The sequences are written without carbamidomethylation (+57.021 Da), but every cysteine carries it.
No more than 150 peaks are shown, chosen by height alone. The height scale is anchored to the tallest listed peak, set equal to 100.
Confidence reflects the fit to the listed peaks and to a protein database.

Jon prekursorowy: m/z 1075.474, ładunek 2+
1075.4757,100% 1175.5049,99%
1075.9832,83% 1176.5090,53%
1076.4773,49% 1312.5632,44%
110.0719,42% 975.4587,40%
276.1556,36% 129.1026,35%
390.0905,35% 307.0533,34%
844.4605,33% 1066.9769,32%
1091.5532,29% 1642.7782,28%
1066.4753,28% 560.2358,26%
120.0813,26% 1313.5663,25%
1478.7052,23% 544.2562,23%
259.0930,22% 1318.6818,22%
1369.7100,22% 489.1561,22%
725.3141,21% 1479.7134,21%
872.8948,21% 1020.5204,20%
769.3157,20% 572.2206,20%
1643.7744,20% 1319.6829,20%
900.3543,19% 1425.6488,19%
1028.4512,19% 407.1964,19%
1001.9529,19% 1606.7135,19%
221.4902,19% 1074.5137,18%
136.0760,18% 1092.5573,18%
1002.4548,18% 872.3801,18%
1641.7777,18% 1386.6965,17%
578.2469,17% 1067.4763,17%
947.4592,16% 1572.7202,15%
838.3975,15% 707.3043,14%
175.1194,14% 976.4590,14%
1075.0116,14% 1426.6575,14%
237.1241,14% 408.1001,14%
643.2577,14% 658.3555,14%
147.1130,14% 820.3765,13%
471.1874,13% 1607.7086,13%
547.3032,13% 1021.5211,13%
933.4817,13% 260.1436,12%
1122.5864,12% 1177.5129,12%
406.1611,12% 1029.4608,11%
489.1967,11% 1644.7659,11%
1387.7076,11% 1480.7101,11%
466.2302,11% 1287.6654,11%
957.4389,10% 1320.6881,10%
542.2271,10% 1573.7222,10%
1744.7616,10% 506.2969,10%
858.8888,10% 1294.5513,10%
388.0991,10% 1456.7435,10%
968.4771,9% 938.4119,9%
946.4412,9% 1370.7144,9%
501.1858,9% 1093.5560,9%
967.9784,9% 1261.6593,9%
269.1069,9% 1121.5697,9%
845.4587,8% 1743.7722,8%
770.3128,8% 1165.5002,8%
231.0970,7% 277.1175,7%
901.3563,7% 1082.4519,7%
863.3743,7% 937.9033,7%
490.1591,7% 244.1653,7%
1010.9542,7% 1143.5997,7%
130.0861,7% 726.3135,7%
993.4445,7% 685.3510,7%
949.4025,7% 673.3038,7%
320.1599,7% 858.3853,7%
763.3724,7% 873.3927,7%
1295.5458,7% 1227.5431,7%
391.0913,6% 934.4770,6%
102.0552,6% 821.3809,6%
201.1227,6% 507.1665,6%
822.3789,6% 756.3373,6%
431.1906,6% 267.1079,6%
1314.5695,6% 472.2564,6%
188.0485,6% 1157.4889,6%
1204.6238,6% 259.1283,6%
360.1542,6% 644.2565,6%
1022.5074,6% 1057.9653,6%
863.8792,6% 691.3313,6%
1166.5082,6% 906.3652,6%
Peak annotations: 102.0552 is a1; 110.0719 is imm H; 120.0813 is imm F; 231.0970 is a2; 259.0930 is b2; 259.1283 is y2-NH3; 260.1436 is int(MK); 267.1079 is int(EH); 269.1069 is int(HM); 276.1556 is y2; 277.1175 is int(EF); 320.1599 is int(FTA); 406.1611 is b3; 407.1964 is y3; 489.1967 is b4-H2O; 544.2562 is y4; 560.2358 is b5-H2O; 578.2469 is b5; 673.3038 is y5; 707.3043 is b6-H2O; 725.3141 is b6; 726.3135 is b6 13C; 769.3157 is int(PEEFEH); 770.3128 is int(PEEFEH) 13C; 820.3765 is y6; 821.3809 is y6 13C; 822.3789 is y6 13C2; 838.3975 is b7; 863.3743 is b14-H2O 2+; 863.8792 is b14-H2O 2+ 13C; 872.3801 is b14 2+; 872.8948 is y14 2+; 873.3927 is y14 2+ 13C; 937.9033 is b15 2+; 938.4119 is b15 2+ 13C; 946.4412 is y15 2+; 947.4592 is a8; 949.4025 is y7; 957.4389 is b8-H2O; 975.4587 is b8; 976.4590 is b8 13C; 993.4445 is b16-NH3 2+; 1001.9529 is b16 2+; 1002.4548 is b16 2+ 13C; 1010.9542 is y16 2+; 1066.4753 is precursor-H2O 2+; 1066.9769 is precursor-H2O 2+ 13C; 1067.4763 is precursor-H2O 2+ 13C2; 1075.4757 is precursor 2+; 1075.9832 is precursor 2+ 13C; 1076.4773 is precursor 2+ 13C2; 1157.4889 is y9-H2O; 1175.5049 is y9; 1176.5090 is y9 13C; 1177.5129 is y9 13C2; 1294.5513 is y10-H2O; 1295.5458 is y10-H2O 13C; 1312.5632 is y10; 1313.5663 is y10 13C; 1314.5695 is y10 13C2; 1425.6488 is y11; 1426.6575 is y11 13C; 1572.7202 is y12; 1573.7222 is y12 13C; 1606.7135 is b13; 1607.7086 is b13 13C; 1743.7722 is b14; 1744.7616 is b14 13C
Sequence: EEFTAFLHPEEFEHMKE 0.90
Formula: C98H136N22O31S
Monoisotopic mass: 2148.9463 Da
Intensity explained: 55%
Source protein: Reticulocalbin-1 (RCN1, Q15293)
Protein's organism: Homo sapiens
Residues whose order the peaks leave open: T4-A5, P9-E10

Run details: Source species: Homo sapiens. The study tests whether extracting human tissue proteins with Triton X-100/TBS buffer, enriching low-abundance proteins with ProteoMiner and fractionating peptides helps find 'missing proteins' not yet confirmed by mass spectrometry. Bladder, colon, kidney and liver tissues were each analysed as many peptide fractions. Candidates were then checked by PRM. Sample details: material: bladder tissue; method: LC-MS/MS, Q Exactive HF. Fragmentation: HCD.